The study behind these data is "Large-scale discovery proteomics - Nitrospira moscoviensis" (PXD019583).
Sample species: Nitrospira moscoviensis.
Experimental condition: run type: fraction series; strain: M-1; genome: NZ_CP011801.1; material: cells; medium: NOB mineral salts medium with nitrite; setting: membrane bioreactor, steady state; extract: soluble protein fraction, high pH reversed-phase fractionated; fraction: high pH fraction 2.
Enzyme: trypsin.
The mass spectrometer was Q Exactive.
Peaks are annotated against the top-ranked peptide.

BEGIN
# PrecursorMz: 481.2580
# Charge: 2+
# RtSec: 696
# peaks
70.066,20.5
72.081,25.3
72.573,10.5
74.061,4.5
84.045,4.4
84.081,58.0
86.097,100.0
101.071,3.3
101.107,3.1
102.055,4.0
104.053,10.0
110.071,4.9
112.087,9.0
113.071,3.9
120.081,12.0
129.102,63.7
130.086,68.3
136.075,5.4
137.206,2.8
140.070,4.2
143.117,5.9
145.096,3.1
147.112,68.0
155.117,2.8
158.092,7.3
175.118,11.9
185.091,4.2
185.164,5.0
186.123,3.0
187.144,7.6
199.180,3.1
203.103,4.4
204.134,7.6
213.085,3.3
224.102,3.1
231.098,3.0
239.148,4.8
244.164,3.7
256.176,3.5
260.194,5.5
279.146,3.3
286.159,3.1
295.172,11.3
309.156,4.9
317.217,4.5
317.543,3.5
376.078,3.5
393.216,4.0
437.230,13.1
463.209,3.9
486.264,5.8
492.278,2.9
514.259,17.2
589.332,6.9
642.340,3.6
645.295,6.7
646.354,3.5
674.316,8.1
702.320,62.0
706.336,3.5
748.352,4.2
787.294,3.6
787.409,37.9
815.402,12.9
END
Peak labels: 72.081 = immonium V | 84.045 = immonium E-H2O | 84.081 = immonium K-NH3 | 86.097 = immonium L/I | 101.107 = immonium K | 102.055 = immonium E | 104.053 = immonium M | 112.087 = immonium R-NH3 | 129.102 = y(1)-H2O | 130.086 = y(1)-NH3 | 147.112 = y(1) | 239.148 = b(2)-NH3 | 256.176 = b(2) | 260.194 = y(2) | 317.217 = y(3) | 486.264 = a(4) | 514.259 = b(4) | 645.295 = b(5) | 702.320 = b(6) | 706.336 = y(6) | 787.409 = a(7) | 815.402 = b(7)
Candidates:
1. VREEMGIK: high
Modifications: none
Chemical formula: C40H72N12O13S
Monoisotopic mass: 960.5063 Da
Mass error: -5.0 ppm
Matched intensity: 71%
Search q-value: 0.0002
From protein: 2-oxoglutarate:ferredoxin oxidoreductase delta subunit (forD, A0A0K2G932)
Species: Nitrospira moscoviensis
Order not fixed by the main ion series: V1-R2